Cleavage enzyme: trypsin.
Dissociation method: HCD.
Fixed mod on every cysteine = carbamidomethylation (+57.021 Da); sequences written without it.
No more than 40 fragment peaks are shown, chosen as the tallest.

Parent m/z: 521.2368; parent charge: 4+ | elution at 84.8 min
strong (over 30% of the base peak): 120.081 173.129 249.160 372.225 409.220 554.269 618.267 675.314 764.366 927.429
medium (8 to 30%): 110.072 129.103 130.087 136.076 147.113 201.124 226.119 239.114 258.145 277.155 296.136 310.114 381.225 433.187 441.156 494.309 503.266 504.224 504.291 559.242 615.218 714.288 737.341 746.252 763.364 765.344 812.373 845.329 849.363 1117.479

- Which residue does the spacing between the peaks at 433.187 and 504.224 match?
  Gap of 71.037 observed, consistent with residue mass 71.037 for alanine (A).

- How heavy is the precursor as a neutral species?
  It comes to 2080.918 Da, via (m/z − 1.00728) × 4.

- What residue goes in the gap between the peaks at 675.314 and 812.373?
  Here the gap is 137.059, a match for histidine (H) with its residue mass of 137.059.

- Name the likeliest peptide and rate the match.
  M[+15.9949]REANFTVSSMHGDMPQK
Reliability: firm

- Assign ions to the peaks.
  H immonium at 110.072 | F immonium at 120.081 | y(1)-H2O at 129.103 | y(1)-NH3 at 130.087 | y(1) at 147.113 | internal TV-CO at 173.129 | internal TV at 201.124 | internal PQ at 226.119 | y(2)-NH3 at 258.145 | internal HGD at 310.114 | y(3) at 372.225 | b(3) at 433.187 | internal MHGD at 441.156 | y(4) at 503.266 | b(4) at 504.224 | b(5)-CH4SO at 554.269 | y(10)++ at 559.242 | b(5) at 618.267 | y(6) at 675.314 | a(6) at 737.341 | b(6) at 765.344 | y(7) at 812.373 | b(7)-NH3 at 849.363 | y(10) at 1117.479

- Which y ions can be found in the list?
  y1, y3, y4, y6, y7 and y10.

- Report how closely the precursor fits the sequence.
  The calculated m/z is 521.2355, so the error is +2.5 ppm.

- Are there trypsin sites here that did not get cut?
  Cleavage was missed after R2, for a total of 1.